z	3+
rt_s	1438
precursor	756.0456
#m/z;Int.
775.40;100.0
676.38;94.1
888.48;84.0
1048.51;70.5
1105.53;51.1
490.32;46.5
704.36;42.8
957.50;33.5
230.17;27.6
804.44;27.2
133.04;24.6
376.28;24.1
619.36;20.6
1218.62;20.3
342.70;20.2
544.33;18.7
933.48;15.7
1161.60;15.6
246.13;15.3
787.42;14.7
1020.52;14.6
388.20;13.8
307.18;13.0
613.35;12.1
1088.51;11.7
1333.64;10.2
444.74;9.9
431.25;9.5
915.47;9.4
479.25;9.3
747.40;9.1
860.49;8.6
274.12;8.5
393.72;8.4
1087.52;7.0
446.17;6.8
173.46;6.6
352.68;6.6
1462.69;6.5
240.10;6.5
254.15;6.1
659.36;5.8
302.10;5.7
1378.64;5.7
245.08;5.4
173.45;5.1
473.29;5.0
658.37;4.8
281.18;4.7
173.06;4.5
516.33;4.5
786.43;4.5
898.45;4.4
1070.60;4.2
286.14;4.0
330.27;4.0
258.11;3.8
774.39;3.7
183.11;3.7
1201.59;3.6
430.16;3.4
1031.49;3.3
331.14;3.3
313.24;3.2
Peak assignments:
376.28 → y1 +K(+229.16)
490.32 → y2 +N
619.36 → y3 +E
676.38 → y4 +G
804.44 → y5 +Q
933.48 → y6 +E
1105.53 → y8 +GD
1378.64 → y10 +C(+57.02)I
431.25 → b2 +(+229.16)-SN
544.33 → b3 +L
704.36 → b4 +C(+57.02)
775.40 → b5 +A
888.48 → b6 +L
1048.51 → b7 +C(+57.02)
1161.60 → b8 +I
1218.62 → b9 +G
1333.64 → b10 +D
1462.69 → b11 +E
473.29 → y2-NH3
658.37 → y4-H2O
659.36 → y4-NH3
786.43 → y5-H2O
787.42 → y5-NH3
393.72 → y5-H2O^2
915.47 → y6-H2O
1087.52 → y8-H2O
1088.51 → y8-NH3
1031.49 → b7-NH3
1201.59 → b9-NH3
516.33 → a3
747.40 → a5
860.49 → a6
1020.52 → a7
173.06 → internal-GD
240.10 → internal-EQ-H2O
245.08 → internal-DE
246.13 → internal-LC(+57.02)-CO
258.11 → internal-EQ
274.12 → internal-LC(+57.02)
286.14 → internal-IGD
302.10 → internal-GDE
331.14 → internal-C(+57.02)IG
430.16 → internal-GDEQ
446.17 → internal-C(+57.02)IGD
133.04 → imm(C(cam))
230.17 → cleaved tag
Putative peptide: (+229.16)-SNLC(+57.02)ALC(+57.02)IGDEQGENK(+229.16)
Certainty: firm, 99%
Monoisotopic mass: 2265.1135 Da; Precursor mass error: +0.6 ppm; Matched intensity: 85%; Cleavages seen: 14 of 15; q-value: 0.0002; Protein match: Lactotransferrin (LTF, P02788); Position in protein: 520-535; Species: Homo sapiens; Stretches of unproven order: S1-N2

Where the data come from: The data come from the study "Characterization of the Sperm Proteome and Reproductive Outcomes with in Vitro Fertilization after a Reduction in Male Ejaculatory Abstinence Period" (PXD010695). The sample was prepared from Homo sapiens. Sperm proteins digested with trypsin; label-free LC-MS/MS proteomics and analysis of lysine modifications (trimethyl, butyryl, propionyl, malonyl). The protease here was trypsin. Instrument = Orbitrap Fusion; fragmentation = HCD.